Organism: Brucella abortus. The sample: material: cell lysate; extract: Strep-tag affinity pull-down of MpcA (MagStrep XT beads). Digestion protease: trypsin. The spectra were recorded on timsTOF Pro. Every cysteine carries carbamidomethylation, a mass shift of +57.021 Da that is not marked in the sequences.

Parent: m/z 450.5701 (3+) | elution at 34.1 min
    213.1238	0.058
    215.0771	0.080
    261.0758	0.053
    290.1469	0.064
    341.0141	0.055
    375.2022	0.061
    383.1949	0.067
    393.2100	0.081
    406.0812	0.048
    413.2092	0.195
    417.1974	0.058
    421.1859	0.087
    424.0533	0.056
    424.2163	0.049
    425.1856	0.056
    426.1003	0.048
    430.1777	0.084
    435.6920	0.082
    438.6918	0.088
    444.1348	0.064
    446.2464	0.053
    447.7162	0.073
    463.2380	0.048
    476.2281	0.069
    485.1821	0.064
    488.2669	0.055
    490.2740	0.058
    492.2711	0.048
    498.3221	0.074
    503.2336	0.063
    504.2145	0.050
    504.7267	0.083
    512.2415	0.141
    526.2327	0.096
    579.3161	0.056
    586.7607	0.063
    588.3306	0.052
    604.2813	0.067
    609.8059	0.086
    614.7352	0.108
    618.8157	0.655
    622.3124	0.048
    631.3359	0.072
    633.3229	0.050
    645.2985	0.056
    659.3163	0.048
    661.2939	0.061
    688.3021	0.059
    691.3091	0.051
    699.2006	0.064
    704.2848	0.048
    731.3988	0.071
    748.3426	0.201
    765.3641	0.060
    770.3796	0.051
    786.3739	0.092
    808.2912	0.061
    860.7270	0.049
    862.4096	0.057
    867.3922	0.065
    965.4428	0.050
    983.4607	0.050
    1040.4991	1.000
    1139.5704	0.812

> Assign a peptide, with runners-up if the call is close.
1) LPVFQGFDRDR | firm, 99%

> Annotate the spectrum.
1040.4991 -> y8, 1139.5704 -> y9, 618.8157 -> y10++, 748.3426 -> y6-NH3, 512.2415 -> y8-NH3++, 609.8059 -> y10-H2O++, 476.2281 -> internal-GFDR, 383.1949 -> y6++, 290.1469 -> y2, 375.2022 -> internal-VFQ, 765.3641 -> y6, 446.2464 -> y3, 691.3091 -> y5-NH3

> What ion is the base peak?
m/z 1040.4991 corresponds to y8, i.e. the last 8 residues (FQGFDRDR), charge 1+.

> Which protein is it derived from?
Cytoplasmic protein (BruAb2_0443, Q578R7), residues 39 to 49.

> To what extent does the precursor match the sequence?
By calculation the m/z is 450.5702, which means an error of -0.2 ppm.